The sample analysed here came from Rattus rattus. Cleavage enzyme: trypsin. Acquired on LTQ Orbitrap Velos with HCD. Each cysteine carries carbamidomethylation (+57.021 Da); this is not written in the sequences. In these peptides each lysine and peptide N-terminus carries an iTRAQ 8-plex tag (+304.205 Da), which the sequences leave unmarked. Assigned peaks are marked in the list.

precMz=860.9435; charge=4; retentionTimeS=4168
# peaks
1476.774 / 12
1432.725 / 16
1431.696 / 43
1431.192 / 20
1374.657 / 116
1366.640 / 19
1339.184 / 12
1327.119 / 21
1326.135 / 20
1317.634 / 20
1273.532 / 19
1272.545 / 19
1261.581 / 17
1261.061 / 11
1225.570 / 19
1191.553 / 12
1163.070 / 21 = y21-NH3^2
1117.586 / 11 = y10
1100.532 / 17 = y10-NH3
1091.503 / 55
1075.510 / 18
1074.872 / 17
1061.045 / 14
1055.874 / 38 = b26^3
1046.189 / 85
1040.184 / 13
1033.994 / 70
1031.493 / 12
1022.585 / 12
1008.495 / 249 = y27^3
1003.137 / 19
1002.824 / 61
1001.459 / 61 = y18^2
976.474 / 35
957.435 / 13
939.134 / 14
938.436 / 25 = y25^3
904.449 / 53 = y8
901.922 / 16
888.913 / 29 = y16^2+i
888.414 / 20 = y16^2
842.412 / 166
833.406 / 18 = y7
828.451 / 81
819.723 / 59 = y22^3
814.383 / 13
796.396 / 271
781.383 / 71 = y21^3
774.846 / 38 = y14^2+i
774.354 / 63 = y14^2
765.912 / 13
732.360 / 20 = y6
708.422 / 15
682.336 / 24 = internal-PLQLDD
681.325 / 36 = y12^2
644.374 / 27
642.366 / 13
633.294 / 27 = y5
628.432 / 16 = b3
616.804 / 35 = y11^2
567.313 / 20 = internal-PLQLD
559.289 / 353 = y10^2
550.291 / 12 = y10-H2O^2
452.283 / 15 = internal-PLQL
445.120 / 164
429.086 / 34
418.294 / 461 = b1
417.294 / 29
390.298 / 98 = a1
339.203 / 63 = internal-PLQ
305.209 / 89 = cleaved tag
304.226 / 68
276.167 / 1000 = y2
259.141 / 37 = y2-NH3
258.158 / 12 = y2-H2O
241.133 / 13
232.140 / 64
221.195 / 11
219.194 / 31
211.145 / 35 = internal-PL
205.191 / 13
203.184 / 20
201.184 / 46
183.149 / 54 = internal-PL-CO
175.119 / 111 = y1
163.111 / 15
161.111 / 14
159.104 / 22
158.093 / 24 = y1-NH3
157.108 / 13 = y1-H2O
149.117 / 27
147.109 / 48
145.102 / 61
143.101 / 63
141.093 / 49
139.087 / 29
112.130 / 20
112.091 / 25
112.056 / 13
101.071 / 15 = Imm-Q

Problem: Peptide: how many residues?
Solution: Its length is 28 residues.

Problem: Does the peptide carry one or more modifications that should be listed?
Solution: Negative.

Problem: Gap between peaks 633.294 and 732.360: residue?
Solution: Gap 99.066: valine (V), residue mass 99.068.

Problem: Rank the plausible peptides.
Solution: LPLQLDDAIRPEVEGEEDGRATVNQDTR
Match confidence: confident
Next best: n/a